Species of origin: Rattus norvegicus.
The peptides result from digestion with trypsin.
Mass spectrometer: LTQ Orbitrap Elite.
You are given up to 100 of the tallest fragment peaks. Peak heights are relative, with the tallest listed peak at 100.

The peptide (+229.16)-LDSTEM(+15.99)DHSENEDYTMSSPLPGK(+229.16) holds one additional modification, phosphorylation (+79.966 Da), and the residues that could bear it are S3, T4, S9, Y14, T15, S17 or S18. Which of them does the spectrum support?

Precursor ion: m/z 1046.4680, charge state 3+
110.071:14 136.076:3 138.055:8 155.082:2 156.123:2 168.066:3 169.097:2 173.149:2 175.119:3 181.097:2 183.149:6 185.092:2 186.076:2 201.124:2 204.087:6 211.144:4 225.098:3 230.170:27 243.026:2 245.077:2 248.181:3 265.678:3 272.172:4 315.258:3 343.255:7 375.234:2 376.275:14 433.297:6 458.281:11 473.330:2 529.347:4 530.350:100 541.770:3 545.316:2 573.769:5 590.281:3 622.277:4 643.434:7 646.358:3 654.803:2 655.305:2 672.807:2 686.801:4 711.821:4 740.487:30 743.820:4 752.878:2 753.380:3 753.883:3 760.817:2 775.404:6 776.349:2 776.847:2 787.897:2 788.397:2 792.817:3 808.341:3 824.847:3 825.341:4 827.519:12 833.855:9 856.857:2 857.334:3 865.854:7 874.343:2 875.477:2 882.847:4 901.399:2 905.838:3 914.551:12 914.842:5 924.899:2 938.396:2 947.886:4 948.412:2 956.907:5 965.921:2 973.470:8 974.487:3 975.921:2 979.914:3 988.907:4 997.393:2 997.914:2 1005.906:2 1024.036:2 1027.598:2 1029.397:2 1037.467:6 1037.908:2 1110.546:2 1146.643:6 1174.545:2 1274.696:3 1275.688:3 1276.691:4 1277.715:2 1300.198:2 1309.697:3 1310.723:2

Looking at b(5) at 775.404 and b(7) at 1037.467, the match is with S9, not with T4. Ion evidence (b(12)++ at 857.334, b(13)++ at 914.842 and y(10) at 1309.697) fits S9, not Y14. Modification at S9 explains b(3) at 545.316, b(5) at 775.404 and b(7) at 1037.467; modification at S3 does not. Position of the modification: S9. Written out: (+229.16)-LDSTEM(+15.99)DHS(+79.97)ENEDYTMSSPLPGK(+229.16).

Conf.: 0.99
Annotated peaks:
y(1): 376.275
y(2): 433.297
y(3): 530.350
y(3)++: 265.678
y(4): 643.434
y(5): 740.487
y(6): 827.519
y(7): 914.551
y(9): 1146.643
y(10): 1309.697
b(1): 343.255
b(2): 458.281
b(3): 545.316
b(4): 646.358
b(5): 775.404
b(7): 1037.467
b(12)++: 857.334
b(13)++: 914.842
b(7)-CH4SO: 973.470
b(9)-H3PO4++: 622.277
b(10)-H3PO4++: 686.801
b(11)-H3PO4++: 743.820
b(12)-H3PO4++: 808.341
b(13)-H3PO4++: 865.854
b(13)-H2O++: 905.838
b(15)-H3PO4++: 997.914
a(1): 315.258
internal-PG: 155.082
internal-PL-CO: 183.149
internal-SP: 185.092
internal-PL: 211.144
internal-ED: 245.077
immonium H: 110.071
immonium Y: 136.076
whole tag: 230.170